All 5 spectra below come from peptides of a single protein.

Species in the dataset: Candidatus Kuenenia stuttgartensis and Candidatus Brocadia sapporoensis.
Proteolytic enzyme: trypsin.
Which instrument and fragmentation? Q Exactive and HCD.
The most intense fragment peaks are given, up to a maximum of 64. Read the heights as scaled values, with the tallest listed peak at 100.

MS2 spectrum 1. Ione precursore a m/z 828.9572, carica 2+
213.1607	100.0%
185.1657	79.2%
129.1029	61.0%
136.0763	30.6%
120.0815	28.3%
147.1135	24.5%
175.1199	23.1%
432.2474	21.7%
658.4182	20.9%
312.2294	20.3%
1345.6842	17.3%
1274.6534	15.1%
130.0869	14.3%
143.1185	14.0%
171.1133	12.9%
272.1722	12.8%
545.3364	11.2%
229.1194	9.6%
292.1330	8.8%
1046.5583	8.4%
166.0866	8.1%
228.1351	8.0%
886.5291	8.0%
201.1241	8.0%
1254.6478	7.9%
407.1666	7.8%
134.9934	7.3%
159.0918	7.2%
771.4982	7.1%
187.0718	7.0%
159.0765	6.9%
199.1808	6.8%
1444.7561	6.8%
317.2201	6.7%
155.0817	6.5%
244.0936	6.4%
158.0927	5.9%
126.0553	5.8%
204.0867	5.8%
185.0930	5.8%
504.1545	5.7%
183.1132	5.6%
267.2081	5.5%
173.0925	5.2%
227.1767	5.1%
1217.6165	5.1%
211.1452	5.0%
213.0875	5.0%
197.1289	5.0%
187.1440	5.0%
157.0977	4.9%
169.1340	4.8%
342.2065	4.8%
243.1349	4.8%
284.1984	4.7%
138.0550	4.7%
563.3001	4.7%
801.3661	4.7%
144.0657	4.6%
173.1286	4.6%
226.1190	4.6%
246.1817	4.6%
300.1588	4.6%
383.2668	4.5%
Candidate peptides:
* VIVAGGNC[+57.0215]DILIDAVK (0.99)
Peak labels:
* 129.1029 = y1-H2O
* 130.0869 = y1-NH3
* 143.1185 = internal VA-CO
* 147.1135 = y1
* 159.0765 = internal DA-CO
* 171.1133 = internal VA
* 185.1657 = a2
* 187.0718 = internal DA
* 199.1808 = internal IL-CO
* 201.1241 = internal DI-CO
* 213.1607 = b2
* 227.1767 = internal IL
* 228.1351 = internal VAG
* 229.1194 = internal DI
* 246.1817 = y2
* 284.1984 = internal IVA
* 300.1588 = internal IDA
* 312.2294 = b3
* 317.2201 = y3
* 342.2065 = internal DIL
* 383.2668 = b4
* 432.2474 = y4
* 545.3364 = y5
* 658.4182 = y6
* 771.4982 = y7
* 886.5291 = y8
* 1046.5583 = y9
* 1217.6165 = y11
* 1274.6534 = y12
* 1345.6842 = y13
* 1444.7561 = y14

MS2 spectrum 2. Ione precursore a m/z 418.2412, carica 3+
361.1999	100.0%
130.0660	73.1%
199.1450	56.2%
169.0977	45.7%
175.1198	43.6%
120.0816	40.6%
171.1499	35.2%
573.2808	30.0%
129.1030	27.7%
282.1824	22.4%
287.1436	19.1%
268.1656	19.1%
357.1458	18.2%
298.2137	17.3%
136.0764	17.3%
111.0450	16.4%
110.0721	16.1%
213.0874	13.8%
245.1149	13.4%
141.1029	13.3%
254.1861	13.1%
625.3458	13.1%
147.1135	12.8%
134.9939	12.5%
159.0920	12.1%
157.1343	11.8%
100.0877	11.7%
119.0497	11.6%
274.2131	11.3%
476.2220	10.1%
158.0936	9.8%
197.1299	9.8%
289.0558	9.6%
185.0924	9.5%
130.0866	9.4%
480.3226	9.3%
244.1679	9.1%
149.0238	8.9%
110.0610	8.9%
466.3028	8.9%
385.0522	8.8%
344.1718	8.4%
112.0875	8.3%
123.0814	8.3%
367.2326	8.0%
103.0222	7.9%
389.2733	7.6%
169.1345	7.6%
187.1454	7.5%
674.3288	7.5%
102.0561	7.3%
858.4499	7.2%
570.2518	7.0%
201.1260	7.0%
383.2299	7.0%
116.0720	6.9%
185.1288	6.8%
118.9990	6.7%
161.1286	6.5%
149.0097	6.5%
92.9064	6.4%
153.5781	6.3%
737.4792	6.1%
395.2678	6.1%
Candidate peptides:
* VVVPAITPDWR (0.99)
Peak labels:
* 112.0875 = imm. R-NH3
* 158.0936 = y1-NH3
* 159.0920 = imm. W
* 171.1499 = a2
* 175.1198 = y1
* 199.1450 = b2
* 268.1656 = internal VPA
* 282.1824 = internal PAI
* 287.1436 = y4++
* 298.2137 = b3
* 344.1718 = y2-NH3
* 361.1999 = y2
* 367.2326 = internal VVPA
* 383.2299 = internal PAIT
* 395.2678 = b4
* 466.3028 = b5
* 476.2220 = y3
* 573.2808 = y4
* 674.3288 = y5
* 858.4499 = y7

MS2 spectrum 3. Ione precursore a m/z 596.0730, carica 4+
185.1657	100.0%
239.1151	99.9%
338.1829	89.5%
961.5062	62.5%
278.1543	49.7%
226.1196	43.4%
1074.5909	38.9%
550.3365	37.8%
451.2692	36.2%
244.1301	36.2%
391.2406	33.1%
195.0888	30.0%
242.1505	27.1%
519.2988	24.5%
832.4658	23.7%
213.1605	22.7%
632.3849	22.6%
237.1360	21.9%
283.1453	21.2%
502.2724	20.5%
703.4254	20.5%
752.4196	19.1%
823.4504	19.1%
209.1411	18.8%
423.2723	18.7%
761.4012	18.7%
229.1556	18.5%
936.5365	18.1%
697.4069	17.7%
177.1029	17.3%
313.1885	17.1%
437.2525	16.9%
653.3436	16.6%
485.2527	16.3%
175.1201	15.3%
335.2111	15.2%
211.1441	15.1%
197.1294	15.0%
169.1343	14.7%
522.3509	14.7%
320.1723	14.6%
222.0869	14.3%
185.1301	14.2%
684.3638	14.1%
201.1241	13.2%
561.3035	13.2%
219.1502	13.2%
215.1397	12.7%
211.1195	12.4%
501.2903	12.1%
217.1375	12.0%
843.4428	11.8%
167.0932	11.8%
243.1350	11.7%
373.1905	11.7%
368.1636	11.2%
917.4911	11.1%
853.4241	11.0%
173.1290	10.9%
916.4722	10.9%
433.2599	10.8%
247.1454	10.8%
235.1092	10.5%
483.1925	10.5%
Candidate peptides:
* LVTHVFYGFDKIEEALQLMK (0.99)
Peak labels:
* 185.1657 = a2
* 213.1605 = b2
* 278.1543 = y2
* 313.1885 = internal ALQ
* 320.1723 = internal VTH-H2O
* 338.1829 = internal VTH
* 368.1636 = internal FYG
* 373.1905 = internal QLM
* 391.2406 = y3
* 423.2723 = a4
* 433.2599 = b4-H2O
* 437.2525 = internal VTHV
* 451.2692 = b4
* 483.1925 = internal YGFD
* 485.2527 = internal THVF
* 501.2903 = y4-H2O
* 502.2724 = y4-NH3
* 519.2988 = y4
* 550.3365 = b5
* 632.3849 = y5
* 697.4069 = b6
* 703.4254 = y6
* 761.4012 = y13++
* 832.4658 = y7
* 916.4722 = y15++
* 917.4911 = b8
* 961.5062 = y8
* 1074.5909 = y9

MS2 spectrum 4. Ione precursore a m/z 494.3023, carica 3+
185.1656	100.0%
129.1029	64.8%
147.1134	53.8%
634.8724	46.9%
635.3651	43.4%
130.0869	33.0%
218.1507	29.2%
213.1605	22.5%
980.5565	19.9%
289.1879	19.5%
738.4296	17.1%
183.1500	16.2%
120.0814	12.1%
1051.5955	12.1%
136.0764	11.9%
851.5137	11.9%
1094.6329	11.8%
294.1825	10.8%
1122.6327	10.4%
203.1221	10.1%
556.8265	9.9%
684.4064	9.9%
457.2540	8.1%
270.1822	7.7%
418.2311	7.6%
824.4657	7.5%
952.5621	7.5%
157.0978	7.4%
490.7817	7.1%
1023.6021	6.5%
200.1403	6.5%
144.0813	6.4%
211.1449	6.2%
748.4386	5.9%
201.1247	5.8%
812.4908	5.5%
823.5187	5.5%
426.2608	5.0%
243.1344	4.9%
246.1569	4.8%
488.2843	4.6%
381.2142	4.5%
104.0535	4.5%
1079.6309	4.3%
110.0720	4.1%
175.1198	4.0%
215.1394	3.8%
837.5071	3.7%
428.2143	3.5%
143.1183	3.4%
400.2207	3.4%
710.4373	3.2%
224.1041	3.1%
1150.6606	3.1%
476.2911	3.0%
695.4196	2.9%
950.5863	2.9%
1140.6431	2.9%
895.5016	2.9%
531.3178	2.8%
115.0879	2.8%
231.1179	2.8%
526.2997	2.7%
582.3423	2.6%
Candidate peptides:
* IVGVGSRPALIEAAK (0.99)
Peak labels:
* 129.1029 = y1-H2O
* 130.0869 = y1-NH3
* 147.1134 = y1
* 157.0978 = internal VG
* 185.1656 = a2
* 200.1403 = y2-H2O
* 201.1247 = y2-NH3
* 213.1605 = b2
* 215.1394 = internal IE-CO
* 218.1507 = y2
* 243.1344 = internal IE
* 270.1822 = b3
* 289.1879 = y3
* 400.2207 = y4-H2O
* 418.2311 = y4
* 476.2911 = y9-NH3++
* 531.3178 = y5
* 556.8265 = y11++
* 634.8724 = y13++
* 684.4064 = y14++
* 812.4908 = y8
* 950.5863 = b10
* 1094.6329 = y11-H2O

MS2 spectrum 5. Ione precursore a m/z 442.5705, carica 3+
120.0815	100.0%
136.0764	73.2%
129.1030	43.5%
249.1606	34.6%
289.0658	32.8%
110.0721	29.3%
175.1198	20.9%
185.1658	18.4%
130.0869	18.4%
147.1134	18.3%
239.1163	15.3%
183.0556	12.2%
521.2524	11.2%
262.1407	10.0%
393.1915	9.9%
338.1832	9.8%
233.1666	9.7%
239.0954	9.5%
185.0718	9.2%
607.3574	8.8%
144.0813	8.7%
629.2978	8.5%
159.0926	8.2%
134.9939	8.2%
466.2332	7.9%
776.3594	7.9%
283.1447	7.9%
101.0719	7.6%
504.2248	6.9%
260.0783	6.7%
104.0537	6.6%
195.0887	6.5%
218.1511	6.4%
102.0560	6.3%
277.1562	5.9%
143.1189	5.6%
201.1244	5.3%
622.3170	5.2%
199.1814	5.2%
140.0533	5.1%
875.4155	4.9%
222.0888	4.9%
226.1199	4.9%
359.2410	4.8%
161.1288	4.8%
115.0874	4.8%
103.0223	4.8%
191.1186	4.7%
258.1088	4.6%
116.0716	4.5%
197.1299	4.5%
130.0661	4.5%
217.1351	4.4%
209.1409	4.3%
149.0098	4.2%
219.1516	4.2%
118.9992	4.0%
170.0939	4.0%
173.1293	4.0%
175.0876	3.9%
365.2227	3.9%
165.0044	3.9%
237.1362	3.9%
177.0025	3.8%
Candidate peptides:
* LVTHVFYGFDK (0.99)
Peak labels:
* 110.0721 = imm. H
* 120.0815 = imm. F
* 129.1030 = y1-H2O
* 130.0869 = y1-NH3
* 136.0764 = imm. Y
* 147.1134 = y1
* 173.1293 = internal VT-CO
* 185.1658 = a2
* 201.1244 = internal VT
* 209.1409 = internal HV-CO
* 217.1351 = b4-H2O++
* 237.1362 = internal HV
* 239.1163 = internal TH
* 262.1407 = y2
* 338.1832 = internal VTH
* 466.2332 = y4
* 629.2978 = y5
* 776.3594 = y6
* 875.4155 = y7

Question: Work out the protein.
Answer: NADP-dependent isopropanol dehydrogenase (adh, Q1Q2Z1, Kuenenia stuttgartiensis).

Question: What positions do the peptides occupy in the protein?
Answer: VVVPAITPDWR (80-90), IVGVGSRPALIEAAK (194-208), VIVAGGNCDILIDAVK (239-254), LVTHVFYGFDK (319-329), LVTHVFYGFDKIEEALQLMK (319-338).

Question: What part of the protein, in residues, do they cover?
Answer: Sequence coverage: 62/352 residues, 18%.